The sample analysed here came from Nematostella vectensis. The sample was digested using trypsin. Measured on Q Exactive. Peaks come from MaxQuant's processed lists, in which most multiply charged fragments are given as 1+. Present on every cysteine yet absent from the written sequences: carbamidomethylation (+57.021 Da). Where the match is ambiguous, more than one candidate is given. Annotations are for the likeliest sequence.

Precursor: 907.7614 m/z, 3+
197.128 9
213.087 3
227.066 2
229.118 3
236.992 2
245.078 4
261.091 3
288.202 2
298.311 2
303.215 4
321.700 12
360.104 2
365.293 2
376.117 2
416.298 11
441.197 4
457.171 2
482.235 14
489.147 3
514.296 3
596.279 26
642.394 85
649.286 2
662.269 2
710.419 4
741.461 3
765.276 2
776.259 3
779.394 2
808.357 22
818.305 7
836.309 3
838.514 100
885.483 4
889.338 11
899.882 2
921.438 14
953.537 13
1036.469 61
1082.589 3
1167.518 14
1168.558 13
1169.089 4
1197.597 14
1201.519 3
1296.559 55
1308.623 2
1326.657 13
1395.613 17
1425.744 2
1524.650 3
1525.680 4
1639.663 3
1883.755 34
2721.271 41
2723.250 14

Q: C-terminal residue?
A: Residue: lysine (K).

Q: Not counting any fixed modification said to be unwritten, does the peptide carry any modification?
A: Yep: cyclisation to pyroglutamate on the N-terminus.

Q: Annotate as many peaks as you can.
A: 303.215 y2 +RK, 416.298 y3 +I, 642.394 y5 +PE, 321.700 y5 2+, 741.461 y6 +V, 838.514 y7 +P, 953.537 y8 +D, 1082.589 y9 +E, 1197.597 y10 +D, 1326.657 y11 +E, 1425.744 y12 +V, 482.235 b4, 596.279 b5 +N, 808.357 b7 +PD, 921.438 b8 +L, 1036.469 b9 +D, 1167.518 b10 +M, 1296.559 b11 +E, 1395.613 b12 +V, 1524.650 b13 +E, 1639.663 b14 +D, 1883.755 b16 +ED, 1308.623 y11-H2O, 1201.519 b21-NH3 2+, 2721.271 prec, 197.128 internal PV, 213.087 internal PD, 227.066 internal ED-H2O, 229.118 internal DL, 245.078 internal ED, 261.091 internal ME, 360.104 internal DED, 376.117 internal DME, 441.197 internal PDLD, 489.147 internal EDED

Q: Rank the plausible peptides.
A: (pyro)-QRVDNPDLDMEVEDEDPVPEIRK
Chance of being right: 0.99

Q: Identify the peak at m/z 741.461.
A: mz=741.461; ion=y6; description=the last 6 residues (VPEIRK), charge 1+

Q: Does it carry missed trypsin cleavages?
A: 2; cleavage was missed after R2 and R22.

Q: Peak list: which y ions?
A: y2, y3, y5, y6, y7, y8, y9, y10, y11 and y12.

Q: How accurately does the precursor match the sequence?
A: The computed m/z is 907.7606; the error is therefore +0.9 ppm.